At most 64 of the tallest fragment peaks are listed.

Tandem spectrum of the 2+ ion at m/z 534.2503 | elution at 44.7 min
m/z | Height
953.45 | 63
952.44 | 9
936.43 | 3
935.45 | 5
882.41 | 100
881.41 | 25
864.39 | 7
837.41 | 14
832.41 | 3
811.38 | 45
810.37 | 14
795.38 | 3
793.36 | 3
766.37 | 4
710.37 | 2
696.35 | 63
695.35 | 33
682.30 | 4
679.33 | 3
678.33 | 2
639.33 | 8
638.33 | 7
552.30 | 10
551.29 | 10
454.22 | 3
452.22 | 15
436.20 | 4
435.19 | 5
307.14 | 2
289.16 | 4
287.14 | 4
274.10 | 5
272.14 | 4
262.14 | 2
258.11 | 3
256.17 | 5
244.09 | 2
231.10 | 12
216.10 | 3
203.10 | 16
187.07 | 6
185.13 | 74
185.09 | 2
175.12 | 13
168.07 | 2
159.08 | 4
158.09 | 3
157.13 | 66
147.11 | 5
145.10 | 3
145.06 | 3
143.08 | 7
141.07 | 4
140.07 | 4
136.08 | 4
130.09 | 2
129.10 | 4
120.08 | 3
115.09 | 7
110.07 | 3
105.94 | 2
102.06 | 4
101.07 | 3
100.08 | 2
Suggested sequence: TEASQVW[+3.9949]DK [40%]
Observed mass: 1066.486 Da
Interpreted peaks: {"101.07": "immonium Q", "102.06": "immonium E", "129.10": "y1-H2O", "130.09": "y1-NH3", "147.11": "y1", "203.10": "a2", "231.10": "b2", "262.14": "y2", "435.19": "y3-NH3", "452.22": "y3", "551.29": "y4", "679.33": "y5", "766.37": "y6", "837.41": "y7"}

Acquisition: Proteins were cut into peptides with trypsin. Fragmentation mode: HCD.